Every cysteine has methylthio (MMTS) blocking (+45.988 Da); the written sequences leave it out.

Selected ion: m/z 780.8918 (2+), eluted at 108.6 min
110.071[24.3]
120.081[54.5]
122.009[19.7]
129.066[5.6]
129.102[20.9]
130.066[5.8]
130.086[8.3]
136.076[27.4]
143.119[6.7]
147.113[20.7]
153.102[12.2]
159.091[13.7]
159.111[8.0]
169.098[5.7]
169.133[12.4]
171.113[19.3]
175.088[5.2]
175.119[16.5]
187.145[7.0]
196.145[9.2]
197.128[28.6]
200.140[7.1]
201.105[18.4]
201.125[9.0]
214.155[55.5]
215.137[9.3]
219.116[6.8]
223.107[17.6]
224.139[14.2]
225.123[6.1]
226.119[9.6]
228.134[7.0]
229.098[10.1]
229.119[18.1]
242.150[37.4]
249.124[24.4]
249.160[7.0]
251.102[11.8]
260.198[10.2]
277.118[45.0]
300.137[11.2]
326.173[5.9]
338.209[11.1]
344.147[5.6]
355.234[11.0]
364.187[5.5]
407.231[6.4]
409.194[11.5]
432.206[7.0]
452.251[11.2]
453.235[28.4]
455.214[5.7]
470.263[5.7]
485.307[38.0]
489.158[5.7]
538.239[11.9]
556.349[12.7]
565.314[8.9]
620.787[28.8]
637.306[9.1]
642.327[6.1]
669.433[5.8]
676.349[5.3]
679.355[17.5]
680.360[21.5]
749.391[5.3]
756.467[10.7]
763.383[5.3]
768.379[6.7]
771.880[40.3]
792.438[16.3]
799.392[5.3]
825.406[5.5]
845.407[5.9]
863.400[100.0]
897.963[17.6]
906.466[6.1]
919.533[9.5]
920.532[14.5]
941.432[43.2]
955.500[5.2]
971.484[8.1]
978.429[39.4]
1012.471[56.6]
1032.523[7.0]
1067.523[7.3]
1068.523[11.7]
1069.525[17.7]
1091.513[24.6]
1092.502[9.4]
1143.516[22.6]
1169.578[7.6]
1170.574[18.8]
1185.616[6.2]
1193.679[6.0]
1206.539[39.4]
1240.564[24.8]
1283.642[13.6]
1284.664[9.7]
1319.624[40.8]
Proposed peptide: QLLDLDPEVECLK (prob. 0.99)
Modifications: only the fixed ones | Molecular formula: C67H113N15O23S2 | Share of listed intensity explained: 38% | Bonds covered: 10 of 12 | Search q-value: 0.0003 | Protein: Golgi phosphoprotein 3 (Golph3, Q9ERE4) | Position in protein: 270-282 | Measured neutral mass: 1559.769 Da
Fragment matches: 863.400 -> y7, 214.155 -> a2, 1319.624 -> y11, 771.880 -> precursor-H2O++, 1206.539 -> y10, 978.429 -> y8, 242.150 -> b2, 453.235 -> b4-NH3, 1091.513 -> y9, 680.360 -> b6-H2O, 129.102 -> y1-H2O, 147.113 -> y1, 224.139 -> b2-H2O, 538.239 -> y4, 409.194 -> y3, 452.251 -> b4-H2O, 338.209 -> b3-NH3, 355.234 -> b3, 260.198 -> y2, 637.306 -> y5, 130.086 -> y1-NH3, 432.206 -> y7++, 225.123 -> b2-NH3, 906.466 -> b8-H2O, 326.173 -> internal LDP, 455.214 -> internal LDPE, 470.263 -> b4, 344.147 -> internal DLD
Probable co-eluting peptide: LGCPMACLNYNIR (2+, m/z 780.34): 171.113 -> b2, 175.119 -> y1, 565.314 -> y4, 679.355 -> y5, 792.438 -> y6, 941.432 -> y7, 1012.471 -> y8, 1143.516 -> y9, 1240.564 -> y10

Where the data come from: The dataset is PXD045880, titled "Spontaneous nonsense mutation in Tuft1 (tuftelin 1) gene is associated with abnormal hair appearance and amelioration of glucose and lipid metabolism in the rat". The sample originates from Rattus norvegicus. Conditions of this sample: strain: BXH6 recombinant inbred; material: liver; genotype: wild type. Proteolysis was carried out with trypsin. For these measurements the instrument was Orbitrap Exploris 480 and fragmentation was done by HCD.